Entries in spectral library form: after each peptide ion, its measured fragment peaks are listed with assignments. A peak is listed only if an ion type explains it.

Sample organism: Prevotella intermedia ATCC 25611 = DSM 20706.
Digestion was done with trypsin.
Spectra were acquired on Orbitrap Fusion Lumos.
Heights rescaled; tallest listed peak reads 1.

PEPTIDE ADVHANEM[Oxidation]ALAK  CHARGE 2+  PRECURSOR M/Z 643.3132
110.071;0.67[imm. H]  129.102;0.62[y1-H2O]  130.086;0.22[y1-NH3]  147.112;0.53[y1]  187.071;0.11[b2]  200.139;0.13[y2-H2O]  209.103;0.12[int HA]  209.139;0.09[int VH-CO]  218.149;0.57[y2]  237.134;0.26[int VH]
308.171;0.12[int VHA]  331.233;0.19[y3]  369.163;0.05[b7++]  395.203;0.33[a4]  402.271;0.09[y4]  423.198;0.50[b4]  442.682;0.28[b8++]  462.164;0.05[int ANEM[Oxidation]]  466.239;0.08[a5]  468.747;0.68[y9-CH4SO++]
478.200;0.07[b9++]  485.307;0.06[y5-CH4SO]  491.741;0.06[y9-H2O++]  494.235;0.30[b5]  500.747;1.00[y9++]  518.282;0.36[y10-CH4SO++]  549.305;0.09[y5]  550.281;0.42[y10++]  575.796;0.06[y11-CH4SO++]  607.794;0.08[y11++]
608.279;0.11[b6]  611.314;0.70[prec-CH4SO++]  634.304;0.07[prec-H2O++]  634.804;0.10[prec-NH3++]  635.300;0.11[prec-NH3++ 13C]  728.393;0.27[y7-CH4SO]  737.319;0.21[b7]  792.391;0.31[y7]  799.428;0.64[y8-CH4SO]  820.358;0.05[b8-CH4SO]
863.427;0.74[y8]  884.354;0.17[b8]  891.394;0.19[b9-CH4SO]  927.398;0.07[a9]  936.488;0.19[y9-CH4SO]  955.390;0.42[b9]  1000.484;0.19[y9]  1004.472;0.12[b10-CH4SO]  1068.476;0.20[b10]  1075.514;0.09[b11-CH4SO]
1139.507;0.08[b11]
Conf.: 0.99

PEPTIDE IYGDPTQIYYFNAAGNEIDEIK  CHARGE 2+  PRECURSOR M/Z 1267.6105
129.102;0.74[y1-H2O]  130.086;0.28[y1-NH3]  136.076;0.59[imm. Y]  147.113;0.63[y1]  249.160;0.46[a2]  260.197;0.29[y2]  309.156;0.59[int PTQ-H2O]  327.167;0.95[int PTQ]  440.251;0.51[int PTQI]  504.267;0.39[y4]
775.364;0.57[b7]  860.451;0.51[a8]  888.448;1.00[b8]  917.458;0.49[y8]  988.497;0.55[y9]  1059.527;0.37[y10]  1173.581;0.42[y11]  1320.645;0.68[y12]  1483.711;0.61[y13]  1646.775;0.43[y14]
1647.783;0.55[y14 13C]
Conf.: 0.99

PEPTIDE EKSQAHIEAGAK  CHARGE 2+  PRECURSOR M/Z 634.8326
110.071;0.09[imm. H]  129.102;0.84[y1-H2O]  130.086;0.15[y1-NH3]  147.113;0.33[y1]  240.134;0.62[b2-H2O]  275.171;0.23[y3]  345.176;0.15[b3]  346.209;0.49[y4]  454.235;0.17[y9-NH3++]  475.250;0.29[y5]
506.265;0.52[y10++]  553.273;0.17[b11-NH3++]  570.314;0.13[y11++]  588.335;0.33[y6]  625.829;1.00[prec-H2O++]  725.395;0.56[y7]  796.431;0.34[y8]  924.489;0.19[y9]  1011.523;0.75[y10]
Conf.: 0.99

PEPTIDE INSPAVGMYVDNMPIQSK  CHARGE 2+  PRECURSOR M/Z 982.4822
129.102;0.08[y1-H2O]  136.075;0.07[imm. Y]  141.102;0.08[int PA-CO]  147.112;0.06[y1]  169.097;0.29[int PA]  183.149;0.05[int PI-CO]  185.092;0.10[int SP]  202.082;0.07[int NS]  211.107;0.05[b2-NH3]  211.144;0.05[int PI]
228.134;0.22[b2]  234.145;0.15[y2]  238.118;0.11[int SPA-H2O]  256.129;0.26[int SPA]  268.165;0.18[int PAV]  315.166;0.13[b3]  325.187;0.08[int PAVG]  339.202;0.23[int PIQ]  344.193;0.12[y3-H2O]  345.176;0.14[y3-NH3]
355.197;0.05[int SPAV]  362.203;0.17[y3]  370.172;0.07[int NSPA]  412.219;0.05[b4]  426.234;0.07[int PIQS]  451.200;0.05[int VGMY]  456.226;0.06[int NMPI]  466.228;0.06[b5-NH3]  475.289;0.05[y4]  483.255;0.07[b5]
554.329;0.09[y5-H2O]  555.316;0.05[y5-NH3]  564.312;0.05[b6-H2O]  572.340;1.00[y5]  703.379;0.12[y6]  817.423;0.15[y7]  825.405;0.05[y15++]  932.448;0.22[y8]  1031.519;0.21[y9]  1194.580;0.21[y10]
1325.620;0.10[y11]  1382.641;0.36[y12]  1481.713;0.11[y13]  1552.746;0.05[y14]  1649.804;0.05[y15]  1650.802;0.06[y15 13C]
Conf.: 0.99

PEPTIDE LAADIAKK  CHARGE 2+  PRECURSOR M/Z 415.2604
84.080;0.26[imm. K-NH3]  86.096;0.76[imm. L/I]  129.102;0.72[y1-H2O]  147.112;0.13[y1]  157.133;1.00[a2]  185.128;0.23[b2]  258.108;0.29[int AAD]  275.208;0.15[y2]  371.193;0.11[b4]  574.358;0.18[y5]
645.394;0.77[y6]
Conf.: 0.98